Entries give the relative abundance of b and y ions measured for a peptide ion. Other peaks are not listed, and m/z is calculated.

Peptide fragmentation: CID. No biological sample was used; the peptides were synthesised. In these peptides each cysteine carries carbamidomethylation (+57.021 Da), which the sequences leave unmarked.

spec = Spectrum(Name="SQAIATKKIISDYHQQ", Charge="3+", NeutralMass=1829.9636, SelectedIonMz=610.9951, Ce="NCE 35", data=[(216.098,14,"b2"),(275.135,3,"y2"),(287.135,15,"b3"),(288.132,3,"y4^2"),(400.219,4,"b4"),(412.194,3,"y3"),(414.751,2,"b8^2"),(445.704,1,"y7^2"),(471.256,13,"b5"),(502.246,3,"y8^2"),(527.835,13,"b10^2"),(566.293,5,"y9^2"),(571.351,4,"b11^2"),(572.304,3,"b6"),(575.257,21,"y4"),(628.864,26,"b12^2"),(630.341,7,"y10^2"),(680.865,12,"y11^2"),(690.284,5,"y5"),(700.399,3,"b7"),(710.396,2,"b13^2"),(716.383,38,"y12^2"),(772.925,33,"y13^2"),(777.316,23,"y6"),(778.925,33,"b14^2"),(808.444,100,"y14^2"),(828.494,6,"b8"),(842.954,30,"b15^2"),(872.473,1,"y15^2"),(890.400,12,"y7"),(941.578,1,"b9"),(1003.484,4,"y8"),(1131.579,1,"y9")])

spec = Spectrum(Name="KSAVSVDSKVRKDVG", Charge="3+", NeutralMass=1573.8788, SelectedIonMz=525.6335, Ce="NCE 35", data=[(401.251,2,"y7^2"),(444.767,51,"y8^2"),(473.272,2,"b5"),(501.285,7,"b10^2"),(502.280,3,"y9^2"),(574.331,1,"y5"),(579.336,2,"b11^2"),(595.330,9,"y11^2"),(643.383,3,"b12^2"),(644.865,6,"y12^2"),(673.399,3,"y6"),(680.383,22,"y13^2"),(687.367,14,"b7"),(700.896,3,"b13^2"),(723.899,100,"y14^2"),(888.526,2,"y8")])

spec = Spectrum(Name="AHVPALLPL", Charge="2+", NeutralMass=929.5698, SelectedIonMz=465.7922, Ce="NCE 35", data=[(229.155,73,"y2"),(342.239,8,"y3"),(400.245,12,"b8^2"),(589.346,8,"b6"),(702.430,100,"b7")])

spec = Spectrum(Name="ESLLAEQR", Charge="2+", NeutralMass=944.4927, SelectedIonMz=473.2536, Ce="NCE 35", data=[(175.119,9,"y1"),(217.082,2,"b2"),(303.178,22,"y2"),(308.674,3,"y5^2"),(330.166,7,"b3"),(365.216,8,"y6^2"),(408.732,2,"y7^2"),(432.220,63,"y3"),(443.250,17,"b4"),(503.257,100,"y4"),(514.287,5,"b5"),(616.341,24,"y5"),(643.330,3,"b6"),(729.425,6,"y6"),(771.388,3,"b7")])

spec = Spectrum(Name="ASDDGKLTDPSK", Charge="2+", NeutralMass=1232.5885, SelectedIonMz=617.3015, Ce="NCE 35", data=[(234.145,6,"y2"),(331.198,73,"y3"),(389.130,4,"b4"),(423.240,2,"y8^2"),(446.152,6,"b5"),(480.753,8,"y9^2"),(538.267,9,"y10^2"),(547.272,7,"y5"),(574.247,5,"b6"),(581.783,7,"y11^2"),(660.356,12,"y6"),(687.331,6,"b7"),(788.451,7,"y7"),(845.473,10,"y8"),(903.405,100,"b9"),(960.500,3,"y9"),(1075.527,2,"y10"),(1087.490,3,"b11")])

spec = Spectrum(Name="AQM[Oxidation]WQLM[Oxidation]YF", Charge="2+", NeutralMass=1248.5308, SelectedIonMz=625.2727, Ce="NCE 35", data=[(329.150,58,"y2"),(347.138,17,"b3"),(476.185,42,"y3"),(533.218,100,"b4"),(589.269,100,"y4"),(661.276,75,"b5"),(717.328,25,"y5"),(774.360,42,"b6"),(903.407,25,"y6"),(921.396,92,"b7"),(1084.459,83,"b8")])

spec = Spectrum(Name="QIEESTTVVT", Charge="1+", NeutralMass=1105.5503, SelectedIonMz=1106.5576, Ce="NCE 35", data=[(371.193,2,"b3"),(500.235,17,"b4"),(587.267,2,"b5"),(607.330,4,"y6"),(688.315,6,"b6"),(736.372,32,"y7"),(789.362,13,"b7"),(865.415,2,"y8"),(888.431,90,"b8"),(987.499,100,"b9")])

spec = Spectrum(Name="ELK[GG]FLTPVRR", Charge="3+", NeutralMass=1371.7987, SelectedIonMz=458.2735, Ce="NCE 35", data=[(175.119,4,"y1"),(215.648,12,"y3^2"),(243.134,10,"b2"),(264.174,36,"y4^2"),(314.698,38,"y5^2"),(331.220,1,"y2"),(371.240,52,"y6^2"),(423.740,5,"b6^2"),(430.288,5,"y3"),(444.774,100,"y7^2"),(485.272,6,"b3"),(527.341,15,"y4"),(565.843,86,"y8^2"),(599.851,2,"b9^2"),(622.385,47,"y9^2"),(628.389,6,"y5"),(745.424,2,"b5"),(846.472,1,"b6")])

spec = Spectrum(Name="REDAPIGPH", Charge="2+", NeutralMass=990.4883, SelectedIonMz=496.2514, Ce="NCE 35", data=[(156.077,18,"y1"),(253.130,24,"y2"),(285.138,7,"b5^2"),(286.151,4,"b2"),(310.151,38,"y3"),(341.680,3,"b6^2"),(370.190,9,"b7^2"),(401.178,73,"b3"),(418.201,1,"y8^2"),(418.717,2,"b8^2"),(423.235,6,"y4"),(472.215,26,"b4"),(520.288,16,"y5"),(569.268,6,"b5"),(591.325,48,"y6"),(682.352,70,"b6"),(706.352,3,"y7"),(739.373,100,"b7"),(835.394,2,"y8"),(836.426,10,"b8")])

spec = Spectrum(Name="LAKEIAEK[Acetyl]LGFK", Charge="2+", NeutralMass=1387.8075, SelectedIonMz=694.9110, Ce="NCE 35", data=[(294.181,5,"y2"),(313.223,6,"b3"),(351.203,14,"y3"),(442.266,33,"b4"),(464.287,13,"y4"),(519.813,1,"b9^2"),(538.803,1,"y9^2"),(555.350,26,"b5"),(602.850,100,"y10^2"),(621.858,1,"b11^2"),(626.387,14,"b6"),(634.392,21,"y5"),(638.369,19,"y11^2"),(755.430,11,"b7"),(763.435,26,"y6"),(834.472,79,"y7"),(925.535,11,"b8"),(947.556,73,"y8"),(1038.619,20,"b9"),(1076.599,67,"y9"),(1095.641,10,"b10"),(1204.694,6,"y10"),(1242.709,12,"b11")])

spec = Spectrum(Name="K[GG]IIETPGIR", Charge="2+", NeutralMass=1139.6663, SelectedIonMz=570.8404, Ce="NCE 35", data=[(175.119,2,"y1"),(299.682,1,"b4^2"),(345.224,2,"y3"),(356.229,28,"b2"),(442.277,27,"y4"),(469.313,32,"b3"),(543.325,26,"y5"),(598.356,10,"b4"),(672.367,45,"y6"),(699.404,13,"b5"),(785.452,100,"y7"),(898.536,4,"y8"),(966.562,4,"b8")])

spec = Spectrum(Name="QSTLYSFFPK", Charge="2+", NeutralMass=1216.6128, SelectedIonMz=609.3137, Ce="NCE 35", data=[(216.098,36,"b2"),(244.166,24,"y2"),(317.146,13,"b3"),(391.234,23,"y3"),(394.703,3,"y6^2"),(430.230,11,"b4"),(451.245,1,"y7^2"),(501.768,4,"y8^2"),(538.302,12,"y4"),(545.284,3,"y9^2"),(593.293,14,"b5"),(625.334,39,"y5"),(680.325,5,"b6"),(788.398,82,"y6"),(827.393,7,"b7"),(901.482,40,"y7"),(974.462,18,"b8"),(1002.529,100,"y8"),(1071.515,2,"b9")])

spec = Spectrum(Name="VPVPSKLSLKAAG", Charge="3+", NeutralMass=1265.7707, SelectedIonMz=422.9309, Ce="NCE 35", data=[(197.128,11,"b2"),(296.197,5,"b3"),(330.208,2,"y7^2"),(459.293,2,"y5"),(486.298,100,"y10^2"),(535.832,27,"y11^2"),(546.325,5,"y6"),(584.358,39,"y12^2"),(608.377,2,"b6"),(659.409,1,"y7"),(971.588,2,"y10")])